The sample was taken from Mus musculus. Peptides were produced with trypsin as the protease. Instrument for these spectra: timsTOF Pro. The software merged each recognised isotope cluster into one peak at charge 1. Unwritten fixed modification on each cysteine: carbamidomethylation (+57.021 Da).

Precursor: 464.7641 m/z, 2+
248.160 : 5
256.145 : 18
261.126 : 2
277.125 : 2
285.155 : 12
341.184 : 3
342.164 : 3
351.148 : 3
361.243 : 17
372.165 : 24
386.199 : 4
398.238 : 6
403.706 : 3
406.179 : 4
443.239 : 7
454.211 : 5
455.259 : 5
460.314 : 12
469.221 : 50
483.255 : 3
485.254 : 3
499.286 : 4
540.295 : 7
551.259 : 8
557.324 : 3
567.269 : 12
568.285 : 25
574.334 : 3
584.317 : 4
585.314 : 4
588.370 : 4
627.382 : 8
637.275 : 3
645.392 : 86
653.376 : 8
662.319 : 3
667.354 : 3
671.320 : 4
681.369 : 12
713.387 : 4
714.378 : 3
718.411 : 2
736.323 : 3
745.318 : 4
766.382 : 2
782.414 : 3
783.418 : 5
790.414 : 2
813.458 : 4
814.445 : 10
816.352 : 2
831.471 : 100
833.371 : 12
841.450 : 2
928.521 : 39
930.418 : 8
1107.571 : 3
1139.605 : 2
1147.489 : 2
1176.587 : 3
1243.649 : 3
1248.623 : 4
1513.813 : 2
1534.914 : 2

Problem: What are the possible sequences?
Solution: PWGQVLTK
Confidence: near certain, 99%
Close rivals: none in contention

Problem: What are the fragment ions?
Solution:
| m/z | ion |
|---|---|
| 831.471 | y7 |
| 645.392 | y6 |
| 469.221 | b4 |
| 928.521 | p |
| 568.285 | b5 |
| 372.165 | internal-WGQ |
| 256.145 | a2 |
| 361.243 | y3 |
| 285.155 | internal-GQV |
| 460.314 | y4 |
| 681.369 | b6 |
| 814.445 | y7-NH3 |
| 653.376 | a6 |
| 627.382 | y6-H2O |
| 551.259 | b5-NH3 |
| 540.295 | a5 |
| 398.238 | internal-GQVL |
| 248.160 | y2 |
| 813.458 | y7-H2O |
| 588.370 | y5 |
| 782.414 | b7 |

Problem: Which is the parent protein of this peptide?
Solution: Omega-amidase NIT2 (Nit2, Q9JHW2), residues 227 to 234.